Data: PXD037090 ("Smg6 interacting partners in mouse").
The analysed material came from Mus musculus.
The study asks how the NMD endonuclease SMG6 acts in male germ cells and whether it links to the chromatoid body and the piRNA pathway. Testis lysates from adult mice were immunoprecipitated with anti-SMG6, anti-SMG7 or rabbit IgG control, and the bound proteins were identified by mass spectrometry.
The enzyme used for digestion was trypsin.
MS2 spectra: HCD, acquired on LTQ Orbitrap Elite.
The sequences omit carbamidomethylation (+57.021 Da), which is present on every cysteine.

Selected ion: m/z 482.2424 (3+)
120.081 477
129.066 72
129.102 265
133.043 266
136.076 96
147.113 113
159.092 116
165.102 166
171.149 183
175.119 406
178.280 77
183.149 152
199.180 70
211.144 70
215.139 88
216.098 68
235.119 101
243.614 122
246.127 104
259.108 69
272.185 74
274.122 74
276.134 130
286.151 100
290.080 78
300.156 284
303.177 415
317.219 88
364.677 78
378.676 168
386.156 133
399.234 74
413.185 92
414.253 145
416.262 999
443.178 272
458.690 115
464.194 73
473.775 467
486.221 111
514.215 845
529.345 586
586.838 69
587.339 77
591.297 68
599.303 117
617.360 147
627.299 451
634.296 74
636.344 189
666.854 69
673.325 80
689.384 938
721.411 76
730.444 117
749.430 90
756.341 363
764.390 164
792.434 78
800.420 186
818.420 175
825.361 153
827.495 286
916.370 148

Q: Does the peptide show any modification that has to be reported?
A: Yes; cyclisation to pyroglutamate on the N-terminus.

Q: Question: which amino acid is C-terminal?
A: Arginine, R.

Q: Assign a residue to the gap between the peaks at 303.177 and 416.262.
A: The separation is 113.085, consistent with leucine or isoleucine (L/I) at residue mass 113.084.

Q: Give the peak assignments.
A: 175.119 y1 +R, 303.177 y2 +Q, 416.262 y3 +L, 529.345 y4 +L, 818.420 y6 +EC, 386.156 b3 +[-17.0265]-QHH, 443.178 b4 +G, 514.215 b5 +A, 627.299 b6 +L, 756.341 b7 +E, 378.676 b7^2, 916.370 b8 +C, 458.690 b8^2, 286.151 y2-NH3, 399.234 y3-NH3, 486.221 a5, 599.303 a6, 129.066 int. GA, 246.127 int. CL-CO, 274.122 int. CL, 290.080 int. EC, 133.043 imm. C(cam)

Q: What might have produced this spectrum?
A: [-17.0265]-QHHGALECLLQR, secure, 99%